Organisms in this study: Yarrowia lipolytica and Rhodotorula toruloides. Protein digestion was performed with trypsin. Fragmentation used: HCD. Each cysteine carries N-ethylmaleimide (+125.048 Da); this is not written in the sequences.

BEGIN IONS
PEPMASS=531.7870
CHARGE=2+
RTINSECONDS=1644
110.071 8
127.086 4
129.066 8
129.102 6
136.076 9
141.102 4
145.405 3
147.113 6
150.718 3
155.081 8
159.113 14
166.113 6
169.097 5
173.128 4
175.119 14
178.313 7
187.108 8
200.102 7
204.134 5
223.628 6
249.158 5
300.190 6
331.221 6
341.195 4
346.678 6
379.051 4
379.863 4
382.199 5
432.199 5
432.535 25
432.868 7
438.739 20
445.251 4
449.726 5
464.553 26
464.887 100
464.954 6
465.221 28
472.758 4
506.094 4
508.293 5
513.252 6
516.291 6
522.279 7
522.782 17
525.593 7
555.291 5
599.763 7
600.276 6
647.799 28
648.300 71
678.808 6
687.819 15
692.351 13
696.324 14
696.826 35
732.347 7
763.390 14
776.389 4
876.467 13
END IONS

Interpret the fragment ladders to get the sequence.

Precursor record: m/z 531.7870 | charge 2+ | neutral mass 1061.559 Da.

For the y series, read from the C-terminus and start from water plus a proton (19.018):
y1 147.113: +128.095 = K
y2 204.134: +57.021 = G
y3 341.195: +137.061 = H
y5 555.291: +214.096 = a gap that may be D + V (this step gives no order)
y6 692.351: +137.060 = H
y7 763.390: +71.039 = A
y8 876.467: +113.077 = L/I
Final y -> MH+: 186.10 = a gap that may be S + V (this step gives no order)

Here is the b series, read from the N-terminus and starting from a proton (1.007):
b2 187.108: +186.101 = a gap that may be S + V (this step gives no order)
b3 300.190: +113.082 = L/I
b5 508.293: +208.103 = a gap that may be A + H (this step gives no order)

From these steps alone: [186.101 Da]LAH[214.096 Da]HGK. Each L may be isoleucine.

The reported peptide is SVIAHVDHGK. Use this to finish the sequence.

The gap of 186.101 is SV, calculated 186.100.
The gap of 214.096 is VD, calculated 214.095.
The peptide's calculated mass is 1061.562 Da.

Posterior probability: 99%
Ion assignments: y1 = 147.113; y2 = 204.134; y3 = 341.195; y5 = 555.291; y6 = 692.351; y6^2+ = 346.678; y7 = 763.390; y7^2+ = 382.199; y8 = 876.467; y8^2+ = 438.739; b2 = 187.108; b3 = 300.190; b5 = 508.293; y1-H2O = 129.102; b2-H2O = 169.097; b9-H2O^2+ = 449.726; a2 = 159.113; p-H2O^2+ = 522.782; immonium H = 110.071